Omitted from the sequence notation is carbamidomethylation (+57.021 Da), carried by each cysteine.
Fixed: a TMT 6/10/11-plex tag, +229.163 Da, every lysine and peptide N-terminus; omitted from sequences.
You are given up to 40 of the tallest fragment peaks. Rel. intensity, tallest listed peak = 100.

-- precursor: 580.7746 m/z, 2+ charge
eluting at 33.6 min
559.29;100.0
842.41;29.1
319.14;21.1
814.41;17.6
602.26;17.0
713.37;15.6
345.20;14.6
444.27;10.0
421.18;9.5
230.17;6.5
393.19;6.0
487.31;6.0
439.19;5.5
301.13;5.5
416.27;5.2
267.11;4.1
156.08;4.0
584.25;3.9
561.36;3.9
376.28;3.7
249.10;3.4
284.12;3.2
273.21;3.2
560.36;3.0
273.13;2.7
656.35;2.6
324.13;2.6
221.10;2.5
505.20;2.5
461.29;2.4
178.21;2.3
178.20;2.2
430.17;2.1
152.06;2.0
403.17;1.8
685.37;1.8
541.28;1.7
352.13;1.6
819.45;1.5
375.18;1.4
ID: DVDPGEHY
Chance of being right: 99%
Alternatives: none in contention
Modifications: only the fixed ones | Chemical formula: C48[13C]4H74N11[15N]O18 | Monoisotopic mass: 1159.5349 Da | Precursor error: -0.2 ppm | Intensity explained: 83% | Protein: Arginase-1 (Arg1, Q61176) | Position in protein: 181-188 | Peptide ends: one end was not made by the enzyme
Annotated peaks: {"559.29": "b3", "842.41": "b6", "319.14": "y2", "814.41": "a6", "602.26": "y5", "713.37": "b5", "345.20": "b1", "444.27": "b2", "421.18": "int. PGEH", "230.17": "cleaved tag", "301.13": "y2-H2O", "416.27": "a2", "267.11": "int. EH", "584.25": "y5-H2O", "249.10": "int. EH-H2O", "284.12": "int. PGE", "656.35": "b4", "324.13": "int. GEH", "505.20": "y4", "430.17": "y3-H2O", "685.37": "a5", "541.28": "b3-H2O"}

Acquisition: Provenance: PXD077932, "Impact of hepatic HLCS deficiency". The sample under study is from Mus musculus. Conditions of this sample: run type: fraction series; material: liver; genotype: Hlcs floxed; time: 24 h fasted; tmt mix: eGFP-injected control and iCre-injected Hlcs liver knockout; fraction: 19. The proteins had been digested by trypsin. The measurements used Orbitrap Fusion Lumos as the mass spectrometer and HCD for fragmentation.